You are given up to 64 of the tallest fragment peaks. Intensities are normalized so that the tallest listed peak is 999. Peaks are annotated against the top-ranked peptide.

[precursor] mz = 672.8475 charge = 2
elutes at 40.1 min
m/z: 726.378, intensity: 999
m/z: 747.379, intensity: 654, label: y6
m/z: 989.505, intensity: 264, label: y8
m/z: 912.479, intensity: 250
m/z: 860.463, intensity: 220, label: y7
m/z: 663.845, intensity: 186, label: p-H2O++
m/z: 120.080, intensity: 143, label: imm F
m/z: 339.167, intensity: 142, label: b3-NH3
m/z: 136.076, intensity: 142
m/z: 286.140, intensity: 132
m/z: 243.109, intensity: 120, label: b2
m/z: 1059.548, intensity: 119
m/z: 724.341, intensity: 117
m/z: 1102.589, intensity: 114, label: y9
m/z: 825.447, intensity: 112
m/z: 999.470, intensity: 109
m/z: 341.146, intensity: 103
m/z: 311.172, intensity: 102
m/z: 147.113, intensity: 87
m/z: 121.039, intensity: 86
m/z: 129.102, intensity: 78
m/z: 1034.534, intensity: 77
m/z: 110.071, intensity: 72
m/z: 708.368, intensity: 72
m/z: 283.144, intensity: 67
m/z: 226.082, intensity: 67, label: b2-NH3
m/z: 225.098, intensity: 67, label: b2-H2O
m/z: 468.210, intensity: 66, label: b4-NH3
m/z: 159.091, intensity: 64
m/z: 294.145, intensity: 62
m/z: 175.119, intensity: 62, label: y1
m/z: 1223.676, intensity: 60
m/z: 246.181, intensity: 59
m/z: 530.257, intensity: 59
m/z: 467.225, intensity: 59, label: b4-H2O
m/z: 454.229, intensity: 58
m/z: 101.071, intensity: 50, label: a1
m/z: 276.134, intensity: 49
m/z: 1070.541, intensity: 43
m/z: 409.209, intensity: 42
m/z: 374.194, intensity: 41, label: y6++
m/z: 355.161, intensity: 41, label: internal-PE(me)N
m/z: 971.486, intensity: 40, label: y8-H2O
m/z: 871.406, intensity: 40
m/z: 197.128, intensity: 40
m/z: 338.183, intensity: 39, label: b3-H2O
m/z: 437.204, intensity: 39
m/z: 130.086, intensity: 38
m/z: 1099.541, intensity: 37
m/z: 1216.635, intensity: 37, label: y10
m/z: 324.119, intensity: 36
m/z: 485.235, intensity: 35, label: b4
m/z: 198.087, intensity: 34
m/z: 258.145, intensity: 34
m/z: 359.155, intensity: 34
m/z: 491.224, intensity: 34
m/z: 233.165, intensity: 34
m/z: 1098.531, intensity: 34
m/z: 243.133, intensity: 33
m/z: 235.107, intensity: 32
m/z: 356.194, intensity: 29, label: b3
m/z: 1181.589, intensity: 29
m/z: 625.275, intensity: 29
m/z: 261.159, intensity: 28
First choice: QNIELPE(me)NAFR (confidence 85%)
Monoisotopic mass: 1343.6834 Da
Share of listed intensity explained: 39%

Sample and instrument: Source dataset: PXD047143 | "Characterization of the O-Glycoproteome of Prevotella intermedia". The sample originates from Prevotella intermedia ATCC 25611 = DSM 20706. Recorded for this sample: strain: ATCC 25611. Cleaved with trypsin. The instrument was Orbitrap Fusion Lumos.